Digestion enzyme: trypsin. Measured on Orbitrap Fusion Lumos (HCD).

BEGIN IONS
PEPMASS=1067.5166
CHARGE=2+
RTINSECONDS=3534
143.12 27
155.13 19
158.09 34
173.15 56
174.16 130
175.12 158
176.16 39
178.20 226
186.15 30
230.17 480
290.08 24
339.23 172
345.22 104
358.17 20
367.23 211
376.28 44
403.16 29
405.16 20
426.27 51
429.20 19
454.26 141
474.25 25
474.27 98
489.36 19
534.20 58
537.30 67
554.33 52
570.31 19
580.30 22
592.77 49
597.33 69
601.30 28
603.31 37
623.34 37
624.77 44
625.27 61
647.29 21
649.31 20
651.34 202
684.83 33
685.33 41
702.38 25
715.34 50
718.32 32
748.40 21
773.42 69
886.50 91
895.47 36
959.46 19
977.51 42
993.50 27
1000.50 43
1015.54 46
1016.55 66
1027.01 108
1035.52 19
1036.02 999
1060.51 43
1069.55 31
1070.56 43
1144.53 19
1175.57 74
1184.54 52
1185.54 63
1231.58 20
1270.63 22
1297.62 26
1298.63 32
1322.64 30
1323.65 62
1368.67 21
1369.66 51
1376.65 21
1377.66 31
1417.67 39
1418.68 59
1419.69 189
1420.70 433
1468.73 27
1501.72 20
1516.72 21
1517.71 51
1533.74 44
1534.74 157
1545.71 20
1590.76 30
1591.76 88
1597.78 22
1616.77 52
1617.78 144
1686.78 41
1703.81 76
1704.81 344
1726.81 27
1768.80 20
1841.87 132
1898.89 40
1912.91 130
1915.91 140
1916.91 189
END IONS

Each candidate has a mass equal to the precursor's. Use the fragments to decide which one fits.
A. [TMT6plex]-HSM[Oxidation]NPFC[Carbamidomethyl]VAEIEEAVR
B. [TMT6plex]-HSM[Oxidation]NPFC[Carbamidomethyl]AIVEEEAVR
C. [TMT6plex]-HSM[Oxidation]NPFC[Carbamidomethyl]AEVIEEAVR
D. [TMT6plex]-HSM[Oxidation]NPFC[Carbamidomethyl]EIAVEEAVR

D, which is [TMT6plex]-HSM[Oxidation]NPFC[Carbamidomethyl]EIAVEEAVR.

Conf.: high, 99%
Fragment assignments:
mz,ion
158.09,y1-NH3
175.12,y1
230.17,intact tag
339.23,a1
345.22,y3
367.23,b1
403.16,int C[Carbamidomethyl]EI
405.16,int PFC[Carbamidomethyl]
426.27,a2
429.20,int AVEE
454.26,b2
474.27,y4
534.20,int PFC[Carbamidomethyl]E
537.30,b3-CH4SO
601.30,b3
603.31,y5
624.77,b8++
625.27,b8++ 13C
647.29,int PFC[Carbamidomethyl]EI
651.34,b4-CH4SO
702.38,y6
715.34,b4
718.32,int PFC[Carbamidomethyl]EIA
748.40,b5-CH4SO
773.42,y7
886.50,y8
895.47,b6-CH4SO
959.46,b6
1015.54,y9
1035.52,prec-CH4SO++
1175.57,y10
1184.54,b8-CH4SO
1185.54,b8-CH4SO 13C
1297.62,b9-CH4SO
1298.63,b9-CH4SO 13C
1322.64,y11
1419.69,y12
1516.72,y13-NH3
1533.74,y13
1616.77,y14-CH4SO
1703.81,y15-CH4SO